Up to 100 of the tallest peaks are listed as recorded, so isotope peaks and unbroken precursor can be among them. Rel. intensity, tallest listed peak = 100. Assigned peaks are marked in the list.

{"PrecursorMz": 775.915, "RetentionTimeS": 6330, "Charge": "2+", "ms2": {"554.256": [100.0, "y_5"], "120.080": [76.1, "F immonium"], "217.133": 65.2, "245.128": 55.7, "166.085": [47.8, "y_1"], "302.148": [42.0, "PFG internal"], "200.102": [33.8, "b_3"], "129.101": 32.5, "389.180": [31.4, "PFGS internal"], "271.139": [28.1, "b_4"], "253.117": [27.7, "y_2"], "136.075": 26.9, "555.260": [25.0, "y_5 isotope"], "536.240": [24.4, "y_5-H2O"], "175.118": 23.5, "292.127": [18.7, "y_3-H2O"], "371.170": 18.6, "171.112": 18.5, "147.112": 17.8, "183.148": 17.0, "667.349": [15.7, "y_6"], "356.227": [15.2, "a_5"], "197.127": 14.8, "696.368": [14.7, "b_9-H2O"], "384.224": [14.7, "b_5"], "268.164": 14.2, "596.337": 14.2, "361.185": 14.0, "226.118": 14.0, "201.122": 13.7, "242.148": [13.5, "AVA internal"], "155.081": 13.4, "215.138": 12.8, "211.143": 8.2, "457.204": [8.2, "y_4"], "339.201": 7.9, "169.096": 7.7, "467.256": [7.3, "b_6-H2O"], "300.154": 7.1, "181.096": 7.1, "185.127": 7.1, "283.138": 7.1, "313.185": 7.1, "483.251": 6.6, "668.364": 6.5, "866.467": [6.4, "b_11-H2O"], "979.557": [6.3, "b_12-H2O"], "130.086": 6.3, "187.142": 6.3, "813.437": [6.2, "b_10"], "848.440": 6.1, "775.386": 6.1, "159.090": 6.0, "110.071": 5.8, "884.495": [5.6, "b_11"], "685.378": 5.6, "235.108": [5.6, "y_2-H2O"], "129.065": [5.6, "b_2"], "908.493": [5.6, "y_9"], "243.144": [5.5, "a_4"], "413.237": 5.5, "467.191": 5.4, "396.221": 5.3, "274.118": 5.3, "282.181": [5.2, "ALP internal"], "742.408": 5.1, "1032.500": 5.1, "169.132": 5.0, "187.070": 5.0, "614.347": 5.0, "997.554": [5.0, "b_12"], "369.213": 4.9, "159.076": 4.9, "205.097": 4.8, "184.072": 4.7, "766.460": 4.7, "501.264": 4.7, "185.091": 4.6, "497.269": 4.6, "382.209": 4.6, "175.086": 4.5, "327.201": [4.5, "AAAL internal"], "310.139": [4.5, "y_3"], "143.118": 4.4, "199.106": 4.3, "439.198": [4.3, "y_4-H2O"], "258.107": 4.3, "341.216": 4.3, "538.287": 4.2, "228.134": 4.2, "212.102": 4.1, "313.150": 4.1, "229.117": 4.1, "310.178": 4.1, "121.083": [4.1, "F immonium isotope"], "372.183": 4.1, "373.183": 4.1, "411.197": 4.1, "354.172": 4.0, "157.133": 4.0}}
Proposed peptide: GAAALTGTAVALPFGSF
Reliability: 99%
Intensity explained: 48%; Bonds covered: 12 of 16; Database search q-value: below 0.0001; Protein match: Uncharacterized protein (PANT1444_LOCUS3795, A0A7S0E4M1); Taxon: Phaeocystis antarctica

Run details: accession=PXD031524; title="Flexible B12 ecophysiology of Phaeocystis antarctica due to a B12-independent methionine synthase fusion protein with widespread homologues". Source organism: Phaeocystis antarctica. Protein digestion was performed with trypsin. Measured on Q Exactive.